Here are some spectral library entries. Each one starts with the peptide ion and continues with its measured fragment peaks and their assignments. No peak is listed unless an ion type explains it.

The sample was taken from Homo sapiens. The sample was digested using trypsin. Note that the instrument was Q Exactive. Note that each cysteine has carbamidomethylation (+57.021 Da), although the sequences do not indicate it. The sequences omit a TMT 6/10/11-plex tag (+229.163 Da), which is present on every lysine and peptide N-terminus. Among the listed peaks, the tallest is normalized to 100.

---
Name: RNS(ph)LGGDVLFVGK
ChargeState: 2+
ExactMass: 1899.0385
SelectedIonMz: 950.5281
mzs: [230.170, 376.275, 386.272, 433.296, 456.247, 483.288, 532.365, 569.335, 679.432, 682.422, 792.519, 891.587, 901.536, 911.488, 1120.655]
intensities: [100, 27, 16, 39, 8, 7, 20, 26, 20, 8, 7, 20, 74, 33, 6]
ann: ["whole tag", "y1", "b1", "y2", "b7-98^2+", "b2-17", "y3", "b3-98", "y4", "b4-98", "y5", "y6", "prec-98^2+", "b7-98", "y9"]
Conf.: 99%